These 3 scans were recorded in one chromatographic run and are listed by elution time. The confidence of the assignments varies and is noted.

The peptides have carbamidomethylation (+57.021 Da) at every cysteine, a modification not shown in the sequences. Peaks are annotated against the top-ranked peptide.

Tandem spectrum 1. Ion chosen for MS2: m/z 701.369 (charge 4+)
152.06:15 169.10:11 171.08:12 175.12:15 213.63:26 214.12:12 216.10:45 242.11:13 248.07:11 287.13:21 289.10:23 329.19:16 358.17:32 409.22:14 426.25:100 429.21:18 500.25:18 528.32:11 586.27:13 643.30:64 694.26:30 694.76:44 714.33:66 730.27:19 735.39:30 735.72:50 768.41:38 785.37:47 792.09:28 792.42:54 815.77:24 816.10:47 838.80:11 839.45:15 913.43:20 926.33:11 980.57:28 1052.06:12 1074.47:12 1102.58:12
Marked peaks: 175.12 is y1; 214.12 is internal AAA; 216.10 is b3; 287.13 is b4; 358.17 is b5; 429.21 is b6; 500.25 is b7; 528.32 is y4; 735.39 is y20^3; 735.72 is y20^3 13C; 768.41 is y21^3; 792.09 is y22^3; 792.42 is y22^3 13C; 815.77 is y23^3; 816.10 is y23^3 13C; 839.45 is y24^3; 980.57 is y8; 1052.06 is y19^2; 1102.58 is y20^2
Ranked matches:
#1 SGAAAAAVTTETAQHAQGAKPQVQPQKR - highly likely
Modified residues: none | Bonds covered: 10 of 27 | Observed mass: 2801.447 Da
Looks chimeric with: CSCSSSSGLTCQAAGCPPGR (3+), giving 248.07 is b2; 329.19 is y3; 426.25 is y4; 586.27 is y5; 643.30 is y6; 714.33 is y7; 785.37 is y8; 913.43 is y9; 926.33 is b9

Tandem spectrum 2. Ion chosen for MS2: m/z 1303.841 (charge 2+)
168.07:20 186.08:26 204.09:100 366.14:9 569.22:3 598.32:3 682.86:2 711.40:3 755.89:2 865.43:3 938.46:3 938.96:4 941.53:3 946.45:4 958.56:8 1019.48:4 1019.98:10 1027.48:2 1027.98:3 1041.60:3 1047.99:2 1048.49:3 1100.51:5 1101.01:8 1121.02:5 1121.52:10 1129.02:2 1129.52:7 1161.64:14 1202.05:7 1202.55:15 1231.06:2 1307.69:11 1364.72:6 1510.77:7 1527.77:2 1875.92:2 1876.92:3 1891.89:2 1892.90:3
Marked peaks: none
Ranked matches: unidentified
Observed mass: 2605.667 Da

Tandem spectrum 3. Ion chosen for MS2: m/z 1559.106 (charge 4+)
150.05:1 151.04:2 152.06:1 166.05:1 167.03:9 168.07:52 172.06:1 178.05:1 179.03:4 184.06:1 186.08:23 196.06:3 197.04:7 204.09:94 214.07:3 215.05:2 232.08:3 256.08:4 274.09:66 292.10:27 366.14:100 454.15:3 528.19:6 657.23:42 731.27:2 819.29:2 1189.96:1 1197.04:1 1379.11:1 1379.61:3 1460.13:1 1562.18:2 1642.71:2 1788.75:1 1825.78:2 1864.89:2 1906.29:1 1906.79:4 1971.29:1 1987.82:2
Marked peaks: none
Ranked matches: not identified
Observed mass: 6232.395 Da

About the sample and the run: The proteins had been digested by trypsin. For these spectra the fragmentation method was HCD.